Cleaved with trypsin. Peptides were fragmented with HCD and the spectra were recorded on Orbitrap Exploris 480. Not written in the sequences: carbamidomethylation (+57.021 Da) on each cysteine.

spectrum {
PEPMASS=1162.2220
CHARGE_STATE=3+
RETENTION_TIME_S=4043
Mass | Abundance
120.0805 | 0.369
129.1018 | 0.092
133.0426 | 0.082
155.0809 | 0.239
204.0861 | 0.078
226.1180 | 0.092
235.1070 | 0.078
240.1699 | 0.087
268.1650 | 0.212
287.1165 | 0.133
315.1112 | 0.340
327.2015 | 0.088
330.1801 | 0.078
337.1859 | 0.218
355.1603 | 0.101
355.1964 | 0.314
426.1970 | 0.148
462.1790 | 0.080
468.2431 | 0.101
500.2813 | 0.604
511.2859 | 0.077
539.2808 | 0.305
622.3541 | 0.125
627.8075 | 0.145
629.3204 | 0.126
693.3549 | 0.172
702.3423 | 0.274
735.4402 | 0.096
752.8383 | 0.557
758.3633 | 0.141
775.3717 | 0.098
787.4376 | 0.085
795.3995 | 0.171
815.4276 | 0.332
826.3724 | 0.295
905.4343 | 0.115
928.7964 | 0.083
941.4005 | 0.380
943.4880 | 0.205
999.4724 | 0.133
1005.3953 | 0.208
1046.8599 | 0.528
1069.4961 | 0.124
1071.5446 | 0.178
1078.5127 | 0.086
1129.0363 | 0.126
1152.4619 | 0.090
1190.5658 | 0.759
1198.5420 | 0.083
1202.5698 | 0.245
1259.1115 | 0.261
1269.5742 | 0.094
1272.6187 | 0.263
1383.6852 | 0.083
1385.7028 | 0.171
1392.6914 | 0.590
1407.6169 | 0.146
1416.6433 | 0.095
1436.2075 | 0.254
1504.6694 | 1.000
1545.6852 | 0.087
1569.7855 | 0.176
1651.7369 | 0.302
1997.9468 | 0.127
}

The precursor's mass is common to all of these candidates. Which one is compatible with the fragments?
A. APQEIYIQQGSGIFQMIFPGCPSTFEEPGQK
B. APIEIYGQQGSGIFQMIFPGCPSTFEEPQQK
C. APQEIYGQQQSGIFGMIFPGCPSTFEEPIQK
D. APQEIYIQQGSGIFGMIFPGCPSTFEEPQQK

D

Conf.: very strong
Assignments:
- immonium F, 120.0805
- y1-H2O, 129.1018
- immonium C(cam), 133.0426
- internal PG, 155.0809
- internal PQ, 226.1180
- internal PGC, 315.1112
- internal PQE, 355.1603
- b4, 426.1970
- internal FPGC, 462.1790
- internal PQEI, 468.2431
- y4, 500.2813
- a5, 511.2859
- b5, 539.2808
- y5, 629.3204
- b6, 702.3423
- y13^2+, 752.8383
- y6, 758.3633
- a7, 787.4376
- b7, 815.4276
- y14^2+, 826.3724
- y7, 905.4343
- b8, 943.4880
- b9, 1071.5446
- y10, 1190.5658
- y22-H2O^2+, 1198.5420
- b12, 1272.6187
- b13, 1385.7028
- y12, 1407.6169
- y13, 1504.6694
- y14, 1651.7369